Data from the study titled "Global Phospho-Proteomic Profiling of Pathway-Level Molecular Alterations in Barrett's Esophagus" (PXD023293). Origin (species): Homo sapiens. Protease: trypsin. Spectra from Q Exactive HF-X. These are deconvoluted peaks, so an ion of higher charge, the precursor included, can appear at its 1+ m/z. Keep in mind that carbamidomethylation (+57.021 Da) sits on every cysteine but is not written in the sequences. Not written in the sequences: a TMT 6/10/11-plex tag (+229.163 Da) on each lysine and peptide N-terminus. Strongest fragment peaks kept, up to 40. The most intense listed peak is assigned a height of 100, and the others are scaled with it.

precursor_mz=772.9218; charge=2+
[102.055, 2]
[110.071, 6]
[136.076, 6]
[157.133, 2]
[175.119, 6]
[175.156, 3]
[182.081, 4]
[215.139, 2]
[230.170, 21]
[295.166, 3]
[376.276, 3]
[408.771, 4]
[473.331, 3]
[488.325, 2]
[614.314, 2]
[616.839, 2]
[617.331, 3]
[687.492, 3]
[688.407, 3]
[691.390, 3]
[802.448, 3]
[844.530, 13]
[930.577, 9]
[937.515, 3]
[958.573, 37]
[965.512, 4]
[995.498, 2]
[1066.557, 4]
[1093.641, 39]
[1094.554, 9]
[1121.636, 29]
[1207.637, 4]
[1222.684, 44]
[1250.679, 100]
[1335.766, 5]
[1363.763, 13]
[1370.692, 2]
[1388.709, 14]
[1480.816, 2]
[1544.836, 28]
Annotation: [(182.081, "y1"), (295.166, "y2"), (844.530, "b4"), (958.573, "b5"), (1121.636, "b6"), (1250.679, "b7"), (1363.763, "b8"), (616.839, "b7-18^2"), (617.331, "b7-17^2"), (687.492, "a3"), (930.577, "a5"), (1093.641, "a6"), (1222.684, "a7"), (1335.766, "a8"), (1544.836, "precursor"), (102.055, "immonium E"), (136.076, "immonium Y"), (230.170, "cleaved tag")]
Candidates, best first:
- GKAENYELY (95%)
Mods: only the fixed ones | Error: +0.2 ppm | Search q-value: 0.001 | Species: Homo sapiens | Precursor neutral mass: 1543.829 Da | Order not shown by the fragments: G1-E4